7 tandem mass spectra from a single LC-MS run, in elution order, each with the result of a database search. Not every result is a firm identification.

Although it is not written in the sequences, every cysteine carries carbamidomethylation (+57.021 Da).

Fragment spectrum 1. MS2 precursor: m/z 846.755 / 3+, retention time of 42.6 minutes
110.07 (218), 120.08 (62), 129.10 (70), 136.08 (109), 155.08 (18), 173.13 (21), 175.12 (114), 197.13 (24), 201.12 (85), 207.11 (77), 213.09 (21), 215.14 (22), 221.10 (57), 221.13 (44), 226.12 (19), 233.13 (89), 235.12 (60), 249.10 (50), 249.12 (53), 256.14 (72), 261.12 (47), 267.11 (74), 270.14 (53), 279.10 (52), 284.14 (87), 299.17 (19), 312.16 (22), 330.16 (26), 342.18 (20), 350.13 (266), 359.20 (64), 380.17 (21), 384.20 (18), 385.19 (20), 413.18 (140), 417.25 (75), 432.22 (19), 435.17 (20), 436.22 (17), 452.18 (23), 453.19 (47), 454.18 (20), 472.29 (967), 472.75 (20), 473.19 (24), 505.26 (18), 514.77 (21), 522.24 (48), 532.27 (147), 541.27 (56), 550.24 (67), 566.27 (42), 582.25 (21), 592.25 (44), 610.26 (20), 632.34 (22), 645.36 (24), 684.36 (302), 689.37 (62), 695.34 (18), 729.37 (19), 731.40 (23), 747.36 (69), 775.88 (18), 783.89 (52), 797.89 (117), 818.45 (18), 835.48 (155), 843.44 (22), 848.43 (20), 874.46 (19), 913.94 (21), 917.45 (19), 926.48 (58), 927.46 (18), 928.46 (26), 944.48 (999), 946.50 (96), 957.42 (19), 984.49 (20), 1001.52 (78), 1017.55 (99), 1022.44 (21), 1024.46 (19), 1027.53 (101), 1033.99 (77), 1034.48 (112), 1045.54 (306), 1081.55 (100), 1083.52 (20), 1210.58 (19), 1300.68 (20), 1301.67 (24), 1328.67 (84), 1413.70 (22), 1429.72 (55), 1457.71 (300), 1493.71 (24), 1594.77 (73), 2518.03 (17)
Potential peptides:
#1 ENRKVTN(deam)TTPWEHPYPDLPSR (0.45)
#2 EN(deam)RKVTNTTPWEHPYPDLPSR (0.45)
Peak assignments (best match): 110.07 = imm(H) | 136.08 = imm(Y) | 173.13 = internal-VT-CO | 175.12 = y(1) | 201.12 = internal-VT | 213.09 = internal-PD | 233.13 = internal-PY-CO | 235.12 = internal-HP | 249.10 = internal-EH-H2O | 256.14 = internal-PW-CO | 261.12 = internal-PY | 267.11 = internal-EH | 284.14 = internal-PW | 342.18 = y(3)-NH3 | 359.20 = y(3) | 385.19 = internal-TPW | 413.18 = internal-PWE | 453.19 = internal-WEH | 472.29 = y(4) | 472.75 = b(8)++ | 532.27 = y(9)-H2O++ | 541.27 = y(9)++ | 550.24 = internal-PWEH | 684.36 = y(6) | 747.36 = y(12)++ | 797.89 = b(13)++ | 843.44 = b(7) | 926.48 = b(8)-H2O | 927.46 = b(8)-NH3 | 944.48 = b(8) | 1027.53 = b(9)-H2O | 1033.99 = b(17)++ | 1034.48 = b(17)++ 13C | 1045.54 = b(9) | 1081.55 = y(9) | 1210.58 = y(10) | 1328.67 = b(11) | 1457.71 = b(12) | 1493.71 = y(12) | 1594.77 = b(13)

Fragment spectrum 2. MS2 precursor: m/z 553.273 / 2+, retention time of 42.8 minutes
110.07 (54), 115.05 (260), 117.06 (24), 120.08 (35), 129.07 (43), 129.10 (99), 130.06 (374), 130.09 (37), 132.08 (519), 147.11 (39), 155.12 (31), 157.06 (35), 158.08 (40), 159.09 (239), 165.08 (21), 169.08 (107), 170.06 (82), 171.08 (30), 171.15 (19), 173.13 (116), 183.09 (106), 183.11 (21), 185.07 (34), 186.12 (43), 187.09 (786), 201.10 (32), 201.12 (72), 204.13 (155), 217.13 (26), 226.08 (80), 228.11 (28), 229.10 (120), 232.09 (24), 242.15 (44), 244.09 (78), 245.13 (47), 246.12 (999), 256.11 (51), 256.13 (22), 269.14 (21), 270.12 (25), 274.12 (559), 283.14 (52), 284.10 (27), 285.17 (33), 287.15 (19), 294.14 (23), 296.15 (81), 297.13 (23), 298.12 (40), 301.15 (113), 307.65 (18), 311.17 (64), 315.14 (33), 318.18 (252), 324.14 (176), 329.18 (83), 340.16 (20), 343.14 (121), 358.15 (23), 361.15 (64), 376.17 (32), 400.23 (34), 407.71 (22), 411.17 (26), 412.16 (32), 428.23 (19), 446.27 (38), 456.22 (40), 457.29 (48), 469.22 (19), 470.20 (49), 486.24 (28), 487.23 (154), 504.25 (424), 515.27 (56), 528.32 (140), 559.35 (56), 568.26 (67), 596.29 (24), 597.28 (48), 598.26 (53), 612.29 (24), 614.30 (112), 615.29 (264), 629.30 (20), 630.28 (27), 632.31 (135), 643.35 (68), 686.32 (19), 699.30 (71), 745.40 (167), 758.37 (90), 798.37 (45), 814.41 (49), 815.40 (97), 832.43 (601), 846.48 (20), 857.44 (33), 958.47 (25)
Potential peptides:
#1 SWSLQWNGK (0.99)
Formula: C51H72N14O14
Calculated monoisotopic mass: 1104.5352 Da
Bonds covered: 7 of 8
Peak assignments: 129.10 = y(1)-H2O | 130.09 = y(1)-NH3 | 147.11 = y(1) | 159.09 = imm(W) | 173.13 = internal-SL-CO | 183.11 = internal-SL-H2O | 186.12 = y(2)-H2O | 201.12 = internal-SL | 204.13 = y(2) | 242.15 = internal-LQ | 246.12 = a(2) | 256.11 = b(2)-H2O | 274.12 = b(2) | 287.15 = internal-QW-CO | 301.15 = y(3)-NH3 | 311.17 = internal-SLQ-H2O | 315.14 = internal-QW | 318.18 = y(3) | 329.18 = internal-SLQ | 343.14 = b(3)-H2O | 358.15 = internal-WNG | 361.15 = b(3) | 407.71 = y(7)-H2O++ | 428.23 = internal-LQW | 456.22 = b(4)-H2O | 486.24 = y(4)-H2O | 487.23 = y(4)-NH3 | 504.25 = y(4) | 615.29 = y(5)-NH3 | 632.31 = y(5) | 745.40 = y(6) | 814.41 = y(7)-H2O | 815.40 = y(7)-NH3 | 832.43 = y(7)

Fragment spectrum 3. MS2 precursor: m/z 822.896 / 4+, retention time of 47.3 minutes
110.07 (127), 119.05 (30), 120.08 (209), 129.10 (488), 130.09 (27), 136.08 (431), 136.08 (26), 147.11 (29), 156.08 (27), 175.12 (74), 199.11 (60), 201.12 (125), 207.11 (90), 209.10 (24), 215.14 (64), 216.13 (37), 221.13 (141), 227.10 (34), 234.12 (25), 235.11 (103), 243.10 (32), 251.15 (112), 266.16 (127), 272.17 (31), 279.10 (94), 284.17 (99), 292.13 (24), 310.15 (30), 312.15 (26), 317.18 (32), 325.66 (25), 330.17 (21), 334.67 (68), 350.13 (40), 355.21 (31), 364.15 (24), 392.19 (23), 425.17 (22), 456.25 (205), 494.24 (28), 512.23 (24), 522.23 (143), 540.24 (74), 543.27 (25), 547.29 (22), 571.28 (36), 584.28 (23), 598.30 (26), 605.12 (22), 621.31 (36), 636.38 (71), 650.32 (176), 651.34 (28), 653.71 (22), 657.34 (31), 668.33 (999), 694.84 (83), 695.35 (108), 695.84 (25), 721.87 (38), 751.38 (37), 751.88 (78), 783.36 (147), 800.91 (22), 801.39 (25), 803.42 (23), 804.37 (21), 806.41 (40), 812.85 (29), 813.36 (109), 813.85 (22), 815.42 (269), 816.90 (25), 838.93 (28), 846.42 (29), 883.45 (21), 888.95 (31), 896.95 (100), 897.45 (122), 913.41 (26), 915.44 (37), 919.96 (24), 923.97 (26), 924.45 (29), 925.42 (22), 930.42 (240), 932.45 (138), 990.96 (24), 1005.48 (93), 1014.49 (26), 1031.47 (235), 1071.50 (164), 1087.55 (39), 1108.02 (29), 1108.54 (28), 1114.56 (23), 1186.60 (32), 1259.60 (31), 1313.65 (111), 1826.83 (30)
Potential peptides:
#1 TSKPEPSTREQFLQYVHDITFDPDTAHK picked at isotope +1 (0.80)
#2 TSKPEPSTREQFLQ(deam)YVHDITFDPDTAHK (0.10)
Organism: Homo sapiens
Peak assignments (best match): 110.07 = imm(H) | 120.08 = imm(F) | 129.10 = y(1)-H2O | 130.09 = y(1)-NH3 | 136.08 = imm(Y) | 147.11 = y(1) | 199.11 = b(4)-NH3++ | 209.10 = internal-AH | 215.14 = internal-IT | 216.13 = internal-SK | 227.10 = internal-PE | 266.16 = y(2)-H2O | 284.17 = y(2) | 292.13 = internal-QY | 310.15 = internal-TAH | 312.15 = b(6)-NH3++ | 317.18 = b(3) | 325.66 = y(6)-H2O++ | 330.17 = internal-DIT | 334.67 = y(6)++ | 355.21 = y(3) | 364.15 = internal-TFD | 392.19 = y(7)++ | 425.17 = internal-DTAH | 456.25 = y(4) | 512.23 = internal-PEPST | 522.23 = internal-PDTAH | 543.27 = b(5) | 571.28 = y(5) | 598.30 = b(15)+++ | 621.31 = b(11)++ | 650.32 = y(6)-H2O | 668.33 = y(6) | 694.84 = b(12)++ | 695.35 = b(12)++ 13C | 751.38 = b(13)++ | 751.88 = b(13)++ 13C | 783.36 = y(7) | 806.41 = b(14)-H2O++ | 815.42 = b(14)++ | 896.95 = b(15)++ | 897.45 = b(15)++ 13C | 930.42 = y(8) | 1031.47 = y(9)

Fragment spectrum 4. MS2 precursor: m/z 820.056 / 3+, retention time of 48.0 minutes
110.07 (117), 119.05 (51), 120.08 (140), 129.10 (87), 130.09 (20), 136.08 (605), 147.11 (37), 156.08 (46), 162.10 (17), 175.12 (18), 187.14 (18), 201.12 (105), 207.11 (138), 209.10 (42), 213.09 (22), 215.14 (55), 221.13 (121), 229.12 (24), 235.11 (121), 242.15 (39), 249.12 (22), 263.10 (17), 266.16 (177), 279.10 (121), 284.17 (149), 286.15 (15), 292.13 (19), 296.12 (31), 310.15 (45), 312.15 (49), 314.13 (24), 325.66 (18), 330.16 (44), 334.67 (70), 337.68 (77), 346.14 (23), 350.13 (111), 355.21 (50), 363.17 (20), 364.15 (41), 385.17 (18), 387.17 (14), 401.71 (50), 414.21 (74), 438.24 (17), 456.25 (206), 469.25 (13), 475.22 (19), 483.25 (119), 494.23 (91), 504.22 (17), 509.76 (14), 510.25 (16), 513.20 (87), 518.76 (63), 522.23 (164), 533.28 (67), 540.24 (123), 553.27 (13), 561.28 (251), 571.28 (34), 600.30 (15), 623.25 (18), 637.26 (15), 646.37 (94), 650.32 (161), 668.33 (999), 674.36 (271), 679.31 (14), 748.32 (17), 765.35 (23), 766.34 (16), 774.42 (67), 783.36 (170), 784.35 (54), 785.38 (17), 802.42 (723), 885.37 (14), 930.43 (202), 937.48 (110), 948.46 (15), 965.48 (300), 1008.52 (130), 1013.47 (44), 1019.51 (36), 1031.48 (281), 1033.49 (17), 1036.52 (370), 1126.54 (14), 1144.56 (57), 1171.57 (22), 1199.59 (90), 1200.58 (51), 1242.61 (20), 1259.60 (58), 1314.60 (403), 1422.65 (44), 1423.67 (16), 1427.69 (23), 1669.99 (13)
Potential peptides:
#1 REQFLQYAYDITFDPDTAHK (0.99)
Formula: C112H160N28O35
Calculated monoisotopic mass: 2457.1601 Da
Bonds covered: 18 of 19
Organism: Homo sapiens
Peak assignments: 110.07 = imm(H) | 120.08 = imm(F) | 129.10 = y(1)-H2O | 130.09 = y(1)-NH3 | 136.08 = imm(Y) | 147.11 = y(1) | 187.14 = internal-IT-CO | 201.12 = internal-DI-CO | 207.11 = internal-YA-CO | 209.10 = internal-AH | 213.09 = internal-DP | 215.14 = internal-IT | 221.13 = internal-TF-CO | 229.12 = internal-DI | 235.11 = internal-YA | 242.15 = internal-LQ | 249.12 = internal-TF | 263.10 = internal-FD | 266.16 = y(2)-H2O | 279.10 = internal-YD | 284.17 = y(2) | 286.15 = b(2) | 292.13 = internal-QY | 296.12 = internal-PDT-H2O | 310.15 = internal-TAH | 312.15 = internal-DIT-H2O | 314.13 = internal-PDT | 325.66 = y(6)-H2O++ | 330.16 = internal-DIT | 334.67 = y(6)++ | 337.68 = b(5)++ | 346.14 = internal-TFD-H2O | 350.13 = internal-AYD | 355.21 = y(3) | 363.17 = internal-QYA | 364.15 = internal-TFD | 385.17 = internal-PDTA | 401.71 = b(6)++ | 414.21 = b(3) | 438.24 = y(4)-H2O | 456.25 = y(4) | 483.25 = b(7)++ | 509.76 = b(8)-H2O++ | 510.25 = b(8)-NH3++ | 513.20 = internal-YAYD | 518.76 = b(8)++ | 522.23 = internal-PDTAH | 533.28 = a(4) | 553.27 = y(5)-H2O | 561.28 = b(4) | 571.28 = y(5) | 600.30 = b(9)++ | 646.37 = a(5) | 650.32 = y(6)-H2O | 668.33 = y(6) | 674.36 = b(5) | 765.35 = y(7)-H2O | 774.42 = a(6) | 783.36 = y(7) | 802.42 = b(6) | 930.43 = y(8) | 937.48 = a(7) | 965.48 = b(7) | 1008.52 = a(8) | 1013.47 = y(9)-H2O | 1031.48 = y(9) | 1036.52 = b(8) | 1144.56 = y(10) | 1199.59 = b(9) | 1259.60 = y(11) | 1314.60 = b(10) | 1422.65 = y(12) | 1427.69 = b(11)

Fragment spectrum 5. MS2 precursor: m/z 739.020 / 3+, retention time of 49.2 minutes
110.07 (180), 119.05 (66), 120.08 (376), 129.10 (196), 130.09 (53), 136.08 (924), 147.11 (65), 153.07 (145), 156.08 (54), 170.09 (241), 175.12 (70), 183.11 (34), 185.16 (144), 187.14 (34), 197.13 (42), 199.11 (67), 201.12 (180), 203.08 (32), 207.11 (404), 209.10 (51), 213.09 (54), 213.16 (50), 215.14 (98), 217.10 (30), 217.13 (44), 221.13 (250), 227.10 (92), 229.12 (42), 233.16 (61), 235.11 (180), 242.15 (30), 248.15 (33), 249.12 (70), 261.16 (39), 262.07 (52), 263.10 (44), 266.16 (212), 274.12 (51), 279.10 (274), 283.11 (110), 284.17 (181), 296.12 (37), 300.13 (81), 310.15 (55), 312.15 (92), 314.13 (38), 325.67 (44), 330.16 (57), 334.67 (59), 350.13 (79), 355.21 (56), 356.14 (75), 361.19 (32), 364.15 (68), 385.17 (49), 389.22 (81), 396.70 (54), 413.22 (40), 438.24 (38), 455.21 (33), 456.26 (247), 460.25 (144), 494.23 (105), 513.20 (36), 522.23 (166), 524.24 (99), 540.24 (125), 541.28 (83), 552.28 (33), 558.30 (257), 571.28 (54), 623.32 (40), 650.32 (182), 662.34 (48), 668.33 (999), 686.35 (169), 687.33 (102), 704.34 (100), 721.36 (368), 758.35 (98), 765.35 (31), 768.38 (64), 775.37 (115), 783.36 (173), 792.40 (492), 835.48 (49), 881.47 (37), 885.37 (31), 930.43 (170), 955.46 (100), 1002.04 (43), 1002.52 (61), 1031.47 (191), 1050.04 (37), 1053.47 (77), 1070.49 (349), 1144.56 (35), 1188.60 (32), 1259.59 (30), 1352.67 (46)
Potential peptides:
#1 (ac)-QFLQYAYDITFDPDTAHK (0.90)
Formula: C103H143N23O32
Calculated monoisotopic mass: 2214.0269 Da
Bonds covered: 11 of 17
Organism: Homo sapiens
Peak assignments: 110.07 = imm(H) | 120.08 = imm(F) | 129.10 = y(1)-H2O | 130.09 = y(1)-NH3 | 136.08 = imm(Y) | 147.11 = y(1) | 266.16 = y(2)-H2O | 284.17 = y(2) | 296.12 = internal-PDT-H2O | 300.13 = b(2)-H2O | 310.15 = internal-TAH | 312.15 = internal-DIT-H2O | 314.13 = internal-PDT | 325.67 = y(6)-H2O++ | 330.16 = internal-DIT | 334.67 = y(6)++ | 350.13 = internal-AYD | 355.21 = y(3) | 364.15 = internal-TFD | 385.17 = internal-PDTA | 389.22 = internal-FLQ | 413.22 = b(3)-H2O | 438.24 = y(4)-H2O | 456.26 = y(4) | 513.20 = internal-YAYD | 522.23 = internal-PDTAH | 541.28 = b(4)-H2O | 552.28 = internal-FLQY | 571.28 = y(5) | 650.32 = y(6)-H2O | 668.33 = y(6) | 704.34 = b(5)-H2O | 765.35 = y(7)-H2O | 775.37 = b(6)-H2O | 783.36 = y(7) | 930.43 = y(8) | 1031.47 = y(9) | 1053.47 = b(8)-H2O | 1144.56 = y(10) | 1259.59 = y(11)

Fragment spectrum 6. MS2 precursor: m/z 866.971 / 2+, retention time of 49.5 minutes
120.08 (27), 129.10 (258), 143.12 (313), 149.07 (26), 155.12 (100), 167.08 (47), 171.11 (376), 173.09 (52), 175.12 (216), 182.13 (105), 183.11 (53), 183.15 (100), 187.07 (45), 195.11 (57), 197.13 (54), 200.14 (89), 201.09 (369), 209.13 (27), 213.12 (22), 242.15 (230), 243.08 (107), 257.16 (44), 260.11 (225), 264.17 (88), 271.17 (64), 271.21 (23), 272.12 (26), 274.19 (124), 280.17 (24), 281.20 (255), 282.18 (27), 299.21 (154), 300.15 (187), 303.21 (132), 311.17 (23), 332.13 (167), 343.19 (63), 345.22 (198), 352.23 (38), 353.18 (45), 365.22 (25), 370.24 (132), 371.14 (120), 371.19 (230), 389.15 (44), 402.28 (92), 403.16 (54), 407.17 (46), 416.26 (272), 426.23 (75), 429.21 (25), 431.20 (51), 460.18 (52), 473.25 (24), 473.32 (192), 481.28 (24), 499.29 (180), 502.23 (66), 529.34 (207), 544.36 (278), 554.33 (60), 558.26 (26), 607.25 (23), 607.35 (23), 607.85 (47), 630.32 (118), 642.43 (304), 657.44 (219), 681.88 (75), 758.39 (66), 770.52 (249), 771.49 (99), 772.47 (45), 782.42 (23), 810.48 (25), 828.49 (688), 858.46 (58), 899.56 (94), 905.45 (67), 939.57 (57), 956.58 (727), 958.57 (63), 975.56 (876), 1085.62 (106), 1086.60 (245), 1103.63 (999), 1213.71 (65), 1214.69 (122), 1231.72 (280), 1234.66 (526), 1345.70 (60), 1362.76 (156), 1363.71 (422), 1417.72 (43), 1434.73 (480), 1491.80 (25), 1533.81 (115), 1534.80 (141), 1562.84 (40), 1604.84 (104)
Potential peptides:
#1 KAVAEMQFGELLAAVR (0.99)
Formula: C77H129N21O22S
Calculated monoisotopic mass: 1731.9342 Da
Bonds covered: 14 of 15
Organism: Homo sapiens
Peak assignments: 120.08 = imm(F) | 143.12 = internal-AV-CO | 171.11 = internal-AV | 173.09 = internal-AE-CO | 175.12 = y(1) | 182.13 = b(2)-H2O | 183.11 = b(2)-NH3 | 187.07 = internal-GE | 200.14 = b(2) | 201.09 = internal-AE | 242.15 = internal-AVA | 257.16 = y(2)-NH3 | 260.11 = internal-MQ | 271.21 = a(3) | 274.19 = y(2) | 281.20 = b(3)-H2O | 282.18 = b(3)-NH3 | 299.21 = b(3) | 300.15 = internal-VAE | 332.13 = internal-AEM | 345.22 = y(3) | 352.23 = b(4)-H2O | 370.24 = b(4) | 371.14 = internal-EMQ-H2O | 371.19 = internal-AVAE | 389.15 = internal-EMQ | 407.17 = internal-MQF | 416.26 = y(4) | 431.20 = internal-VAEM | 460.18 = internal-AEMQ | 481.28 = b(5)-H2O | 499.29 = b(5) | 529.34 = y(5) | 630.32 = b(6) | 642.43 = y(6) | 758.39 = b(7) | 810.48 = y(8)-H2O | 828.49 = y(8) | 858.46 = prec-NH3++ | 905.45 = b(8) | 975.56 = y(9) | 1085.62 = y(10)-H2O | 1086.60 = y(10)-NH3 | 1234.66 = y(11) | 1345.70 = y(12)-H2O | 1434.73 = y(13) | 1533.81 = y(14) | 1604.84 = y(15)

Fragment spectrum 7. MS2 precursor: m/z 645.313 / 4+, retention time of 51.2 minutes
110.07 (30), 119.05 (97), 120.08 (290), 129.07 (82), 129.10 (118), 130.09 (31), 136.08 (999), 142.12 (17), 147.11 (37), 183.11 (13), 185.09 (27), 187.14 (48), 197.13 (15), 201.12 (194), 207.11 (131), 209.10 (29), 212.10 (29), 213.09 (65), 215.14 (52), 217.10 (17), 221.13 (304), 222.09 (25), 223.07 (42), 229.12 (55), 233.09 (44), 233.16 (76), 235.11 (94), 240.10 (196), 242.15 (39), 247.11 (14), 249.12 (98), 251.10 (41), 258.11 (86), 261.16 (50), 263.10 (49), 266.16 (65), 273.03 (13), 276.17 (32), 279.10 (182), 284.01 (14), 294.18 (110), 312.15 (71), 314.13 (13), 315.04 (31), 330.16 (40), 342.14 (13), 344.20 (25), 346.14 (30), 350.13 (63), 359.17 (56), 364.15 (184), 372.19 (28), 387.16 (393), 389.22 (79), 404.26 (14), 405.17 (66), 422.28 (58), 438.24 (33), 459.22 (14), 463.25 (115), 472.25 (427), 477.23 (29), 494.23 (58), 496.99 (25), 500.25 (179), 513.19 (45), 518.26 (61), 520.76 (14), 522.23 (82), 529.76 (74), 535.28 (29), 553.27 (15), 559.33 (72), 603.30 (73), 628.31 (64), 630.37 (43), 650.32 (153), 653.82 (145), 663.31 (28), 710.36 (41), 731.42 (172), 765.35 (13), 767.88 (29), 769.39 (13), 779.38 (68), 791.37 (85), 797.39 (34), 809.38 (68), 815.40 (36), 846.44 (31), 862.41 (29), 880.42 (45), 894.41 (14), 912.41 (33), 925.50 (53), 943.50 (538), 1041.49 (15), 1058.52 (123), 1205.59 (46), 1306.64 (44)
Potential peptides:
#1 EQFLQYAYDITFDPDTAHKYL (0.90)
Formula: C121H168N26O37
Calculated monoisotopic mass: 2577.2064 Da
Bonds covered: 5 of 20
Organism: Homo sapiens
Peak assignments: 110.07 = imm(H) | 120.08 = imm(F) | 136.08 = imm(Y) | 240.10 = b(2)-H2O | 258.11 = b(2) | 312.15 = internal-DIT-H2O | 314.13 = internal-PDT | 330.16 = internal-DIT | 346.14 = internal-TFD-H2O | 350.13 = internal-AYD | 364.15 = internal-TFD | 387.16 = b(3)-H2O | 389.22 = internal-QFL | 405.17 = b(3) | 438.24 = internal-TAHK | 477.23 = internal-DITF | 500.25 = b(4)-H2O | 513.19 = internal-YAYD | 518.26 = b(4) | 522.23 = internal-PDTAH | 628.31 = b(5)-H2O | 650.32 = internal-PDTAHK | 791.37 = b(6)-H2O | 809.38 = b(6) | 862.41 = b(7)-H2O | 880.42 = b(7) | 1041.49 = y(9)-H2O

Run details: The material is from Homo sapiens. Precursor fragmentation: HCD.